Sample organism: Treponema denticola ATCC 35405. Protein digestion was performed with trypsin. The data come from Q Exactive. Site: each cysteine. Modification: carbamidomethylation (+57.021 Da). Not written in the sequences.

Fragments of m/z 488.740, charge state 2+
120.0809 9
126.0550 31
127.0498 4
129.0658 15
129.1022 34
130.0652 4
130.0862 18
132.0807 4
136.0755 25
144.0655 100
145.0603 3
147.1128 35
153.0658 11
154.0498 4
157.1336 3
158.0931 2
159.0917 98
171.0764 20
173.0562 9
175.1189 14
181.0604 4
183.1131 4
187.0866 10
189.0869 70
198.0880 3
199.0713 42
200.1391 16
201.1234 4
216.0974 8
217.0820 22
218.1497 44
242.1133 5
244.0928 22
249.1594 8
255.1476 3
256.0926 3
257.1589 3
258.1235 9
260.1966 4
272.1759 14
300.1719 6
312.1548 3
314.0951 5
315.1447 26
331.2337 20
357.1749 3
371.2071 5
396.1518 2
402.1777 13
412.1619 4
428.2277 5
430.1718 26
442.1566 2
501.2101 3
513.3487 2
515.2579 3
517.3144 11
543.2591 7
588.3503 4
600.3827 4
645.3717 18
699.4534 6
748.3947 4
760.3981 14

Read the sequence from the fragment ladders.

A precursor at m/z 488.740 with charge 2+ means a neutral mass of 975.465 Da.

With water plus a proton (19.018) as the starting point, the y ladder from the C-terminus reads:
y1 147.1128: +128.0950 = K
y2 218.1497: +71.0369 = A
y3 331.2337: +113.0840 = L/I
y4 517.3144: +186.0807 = W
y5 588.3503: +71.0359 = A
y6 645.3717: +57.0214 = G
y7 760.3981: +115.0264 = D
The last y ion falls 216.07 short of MH+, which corresponds to perhaps D + T, or E + S (order unknown)

Putting the steps together: [216.07 Da]DGAWLAK. This is not a full sequence. L = Leu or Ile.

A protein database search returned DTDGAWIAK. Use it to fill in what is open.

Gap 216.07 -> DT (216.075)
Calculated mass 975.466 Da; observed 975.465 Da.

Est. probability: 99%
Assignments: y1 = 147.1128, y2 = 218.1497, y3 = 331.2337, y4 = 517.3144, y5 = 588.3503, y6 = 645.3717, y7 = 760.3981, b2 = 217.0820, y1-H2O = 129.1022, y1-NH3 = 130.0862, y2-H2O = 200.1391, y2-NH3 = 201.1234, b2-H2O = 199.0713, b3-H2O = 314.0951, b5-H2O = 442.1566, a2 = 189.0869, internal GA = 129.0658, internal DG-CO = 145.0603, internal DG = 173.0562, internal DGA = 244.0928, internal AW = 258.1235, internal WI-CO = 272.1759, internal WI = 300.1719, internal GAW = 315.1447, internal AWI = 371.2071, internal GAWI = 428.2277, internal DGAW = 430.1718, Imm-W = 159.0917